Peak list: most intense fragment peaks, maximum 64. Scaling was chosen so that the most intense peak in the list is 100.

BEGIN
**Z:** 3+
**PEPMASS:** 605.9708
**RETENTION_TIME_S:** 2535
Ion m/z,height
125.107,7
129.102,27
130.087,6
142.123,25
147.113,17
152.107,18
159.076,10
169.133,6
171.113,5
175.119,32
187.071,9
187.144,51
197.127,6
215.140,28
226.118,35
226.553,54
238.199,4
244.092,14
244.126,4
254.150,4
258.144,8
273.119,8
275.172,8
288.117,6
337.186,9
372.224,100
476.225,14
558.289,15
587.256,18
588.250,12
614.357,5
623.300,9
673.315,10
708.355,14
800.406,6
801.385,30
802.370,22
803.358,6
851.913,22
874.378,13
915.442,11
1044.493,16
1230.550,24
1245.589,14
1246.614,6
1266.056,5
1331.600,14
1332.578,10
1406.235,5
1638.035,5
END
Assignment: LTGEGLSDKIEDADPQK (prob. 99%)
Modifications: none
Formula: C76H126N20O31
Intensity explained: 57%
Cleavages seen: 11 of 16
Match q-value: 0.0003
Protein match: Probable 2,3-bisphosphoglycerate-independent phosphoglycerate mutase (apgM, A0A1M7T5P0)
Location: 167-183
Observed mass: 1814.891 Da
Residues whose order the peaks leave open: G3-E4, G5-L6, S7-K9, I10-E11
Assigned peaks:
ion	m/z
y1	147.113
y2	275.172
y3	372.224
y4 2+	244.126
y5	558.289
y6	673.315
y8	915.442
y11	1245.589
y11 2+	623.300
y13 2+	708.355
y15 2+	801.385
y16 2+	851.913
b2	215.140
y1-H2O	129.102
y1-NH3	130.087
y2-NH3	258.144
b2-H2O	197.127
b3-H2O	254.150
a2	187.144
int TG	159.076
int GL	171.113
int GE	187.071
int PQ	226.118
int GEG	244.092
int TGE	288.117

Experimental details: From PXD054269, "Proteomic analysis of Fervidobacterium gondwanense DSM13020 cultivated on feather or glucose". Species of origin: Fervidobacterium gondwanense DSM 13020. Proteins were digested with trypsin. Acquisition was done on Orbitrap Exploris 480.